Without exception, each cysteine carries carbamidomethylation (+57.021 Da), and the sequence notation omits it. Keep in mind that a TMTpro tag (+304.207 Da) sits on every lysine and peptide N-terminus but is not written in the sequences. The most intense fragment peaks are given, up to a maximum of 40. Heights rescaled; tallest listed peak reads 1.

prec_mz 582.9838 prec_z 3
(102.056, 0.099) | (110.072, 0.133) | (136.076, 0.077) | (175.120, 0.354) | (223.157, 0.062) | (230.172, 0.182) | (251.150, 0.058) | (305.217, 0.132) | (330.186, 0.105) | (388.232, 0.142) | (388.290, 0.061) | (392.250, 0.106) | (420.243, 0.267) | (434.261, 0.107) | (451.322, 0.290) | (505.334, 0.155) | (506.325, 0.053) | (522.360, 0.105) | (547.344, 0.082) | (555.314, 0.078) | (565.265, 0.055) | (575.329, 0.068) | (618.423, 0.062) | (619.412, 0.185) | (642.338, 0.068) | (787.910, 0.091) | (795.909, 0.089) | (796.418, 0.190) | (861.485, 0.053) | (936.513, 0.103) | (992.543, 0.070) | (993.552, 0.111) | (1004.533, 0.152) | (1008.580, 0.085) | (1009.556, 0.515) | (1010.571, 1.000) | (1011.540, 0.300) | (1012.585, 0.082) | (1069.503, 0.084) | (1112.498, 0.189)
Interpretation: SLLPEEDRDNVR (99%)
PTMs: only the fixed ones
Calculated monoisotopic mass: 1745.9233 Da
Mass error: +3.6 ppm
Explained intensity: 24%
Bonds covered: 6 of 11
Protein match: FHF complex subunit HOOK-interacting protein 1B (Fhip1b, Q3U2I3)
Precursor neutral mass: 1745.930 Da
Order not shown by the fragments: P4-D7, R8-D9, N10-V11
Ion assignments:
Imm-E	102.056
y1	175.120
cleaved tag	305.217
y5(2+)	330.186
y3	388.232
b1	392.250
b2	505.334
y9(2+)	565.265
b3	618.423
y5-17	642.338
y9-17	1112.498

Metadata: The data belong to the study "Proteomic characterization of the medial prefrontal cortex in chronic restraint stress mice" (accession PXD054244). The sample material stems from Mus musculus. Conditions of this sample: material: medial prefrontal cortex. The peptides come from proteins digested with trypsin. MS used: Orbitrap Fusion Lumos.